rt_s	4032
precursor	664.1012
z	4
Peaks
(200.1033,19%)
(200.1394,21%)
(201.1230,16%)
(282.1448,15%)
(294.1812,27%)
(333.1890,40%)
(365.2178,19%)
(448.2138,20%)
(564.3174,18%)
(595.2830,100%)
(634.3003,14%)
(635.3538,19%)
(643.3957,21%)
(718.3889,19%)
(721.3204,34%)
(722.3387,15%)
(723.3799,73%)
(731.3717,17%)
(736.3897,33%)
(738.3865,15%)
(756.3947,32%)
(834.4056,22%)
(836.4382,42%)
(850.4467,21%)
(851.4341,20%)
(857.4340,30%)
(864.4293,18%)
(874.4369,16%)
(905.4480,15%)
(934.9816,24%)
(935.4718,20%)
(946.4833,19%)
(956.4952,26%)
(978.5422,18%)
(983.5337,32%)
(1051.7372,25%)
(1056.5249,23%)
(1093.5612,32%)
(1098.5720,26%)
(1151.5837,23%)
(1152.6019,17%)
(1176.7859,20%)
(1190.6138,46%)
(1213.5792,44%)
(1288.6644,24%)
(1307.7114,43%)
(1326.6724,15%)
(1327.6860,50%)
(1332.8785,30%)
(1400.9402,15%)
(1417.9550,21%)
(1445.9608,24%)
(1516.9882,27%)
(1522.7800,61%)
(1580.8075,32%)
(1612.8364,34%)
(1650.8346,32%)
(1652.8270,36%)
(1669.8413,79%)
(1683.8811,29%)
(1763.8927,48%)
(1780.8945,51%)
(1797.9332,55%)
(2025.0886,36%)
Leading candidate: ANDTVKIDLATGKIDDFIKFDTGR
Chance of being right: 99%
Runners-up: none
Precursor mass error: -0.1 ppm
Matched intensity: 32%
Cleavages seen: 15 of 23
Neutral mass: 2652.376 Da
Residues the ladder does not order: A1-V5, G12-K13, F17-I18, T22-R24
Fragment matches:
333.1890,y3
448.2138,y4
595.2830,y5
718.3889,y19^3
723.3799,y6
756.3947,y13^2
857.4340,b8
956.4952,y17^2
983.5337,y8
1098.5720,y9
1152.6019,b21-NH3^2
1213.5792,y10
1326.6724,y11
1612.8364,y14
1652.8270,b16-H2O
1683.8811,y15
2025.0886,y18

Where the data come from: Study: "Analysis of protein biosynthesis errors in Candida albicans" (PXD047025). The sample analysed here came from Candida albicans. Sample conditions: strain: T0; genotype: wild type; material: cells; medium: YPD; time: exponential phase (OD 1.0-1.5). The protease here was trypsin. The mass spectrometer was Q Exactive.